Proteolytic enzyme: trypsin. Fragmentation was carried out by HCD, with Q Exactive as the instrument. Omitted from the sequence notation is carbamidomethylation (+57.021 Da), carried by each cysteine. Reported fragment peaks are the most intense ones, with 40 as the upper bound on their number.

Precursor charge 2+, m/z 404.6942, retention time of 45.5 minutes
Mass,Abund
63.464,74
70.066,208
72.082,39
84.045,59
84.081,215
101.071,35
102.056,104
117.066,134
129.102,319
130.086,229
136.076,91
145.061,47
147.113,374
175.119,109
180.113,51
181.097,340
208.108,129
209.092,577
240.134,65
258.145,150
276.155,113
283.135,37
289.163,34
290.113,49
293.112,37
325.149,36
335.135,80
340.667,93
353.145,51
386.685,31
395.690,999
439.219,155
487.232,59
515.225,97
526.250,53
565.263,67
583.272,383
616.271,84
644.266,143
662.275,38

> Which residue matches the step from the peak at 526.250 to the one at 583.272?
Gap 57.022: glycine (G), residue mass 57.021.

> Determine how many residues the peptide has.
Peptide length = 7 residues.

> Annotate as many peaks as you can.
147.113 y1 +K, 276.155 y2 +E, 439.219 y3 +Y, 526.250 y4 +S, 583.272 y5 +G, 340.667 y6++ +P, 662.275 b6, 129.102 y1-H2O, 130.086 y1-NH3, 258.145 y2-H2O, 565.263 y5-H2O, 208.108 b2-H2O, 209.092 b2-NH3, 353.145 b4-NH3, 515.225 b5-H2O, 644.266 b6-H2O, 101.071 a1, 395.690 precursor-H2O++, 117.066 GS-CO internal, 145.061 GS internal, 293.112 YE internal, 70.066 immonium P, 84.045 immonium E-H2O, 84.081 immonium K-NH3, 102.056 immonium E, 136.076 immonium Y

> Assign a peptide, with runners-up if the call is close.
QPGSYEK
Confidence: 0.99

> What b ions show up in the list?
b6.

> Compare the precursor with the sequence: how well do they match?
m/z calculated: 404.6954. Resulting error: -3.0 ppm.